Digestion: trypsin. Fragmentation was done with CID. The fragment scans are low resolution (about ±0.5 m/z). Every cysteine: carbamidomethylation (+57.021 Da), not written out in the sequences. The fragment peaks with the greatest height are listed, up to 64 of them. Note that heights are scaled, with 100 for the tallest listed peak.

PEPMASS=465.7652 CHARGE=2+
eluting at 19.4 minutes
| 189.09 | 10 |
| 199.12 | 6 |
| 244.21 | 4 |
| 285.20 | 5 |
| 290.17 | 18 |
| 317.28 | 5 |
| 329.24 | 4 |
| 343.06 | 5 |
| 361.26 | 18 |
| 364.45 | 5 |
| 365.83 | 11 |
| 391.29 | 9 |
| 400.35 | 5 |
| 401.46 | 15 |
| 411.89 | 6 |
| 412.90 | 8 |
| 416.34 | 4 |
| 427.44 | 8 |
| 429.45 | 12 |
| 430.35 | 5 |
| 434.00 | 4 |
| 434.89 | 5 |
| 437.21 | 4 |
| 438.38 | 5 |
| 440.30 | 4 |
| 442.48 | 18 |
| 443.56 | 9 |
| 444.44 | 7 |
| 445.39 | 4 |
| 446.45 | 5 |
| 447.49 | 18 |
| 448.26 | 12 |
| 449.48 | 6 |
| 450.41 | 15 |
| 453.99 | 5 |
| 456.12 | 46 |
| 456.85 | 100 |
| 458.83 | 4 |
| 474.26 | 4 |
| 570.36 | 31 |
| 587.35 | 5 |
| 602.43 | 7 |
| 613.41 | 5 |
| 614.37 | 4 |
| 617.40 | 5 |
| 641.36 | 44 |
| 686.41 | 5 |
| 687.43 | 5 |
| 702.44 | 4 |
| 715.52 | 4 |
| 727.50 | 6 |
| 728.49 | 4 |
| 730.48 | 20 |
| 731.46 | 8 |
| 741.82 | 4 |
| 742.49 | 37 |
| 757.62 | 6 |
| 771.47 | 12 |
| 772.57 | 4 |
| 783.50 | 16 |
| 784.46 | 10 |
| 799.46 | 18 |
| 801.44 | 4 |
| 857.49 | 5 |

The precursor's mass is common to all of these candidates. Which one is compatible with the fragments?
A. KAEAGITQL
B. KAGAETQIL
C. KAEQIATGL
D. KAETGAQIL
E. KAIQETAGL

Best fit: C
Matched ions (b and y): 10 for A, 6 for B, 14 for C, 9 for D and 8 for E.

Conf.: confident
Fragment ions: {"456.85": "prec-H2O^2", "641.36": "b6", "742.49": "b7", "570.36": "b5", "361.26": "y4", "290.17": "y3", "799.46": "b8", "771.47": "a8", "189.09": "y2", "602.43": "y6", "613.41": "a6", "329.24": "b3", "440.30": "b4-NH3", "474.26": "y5"}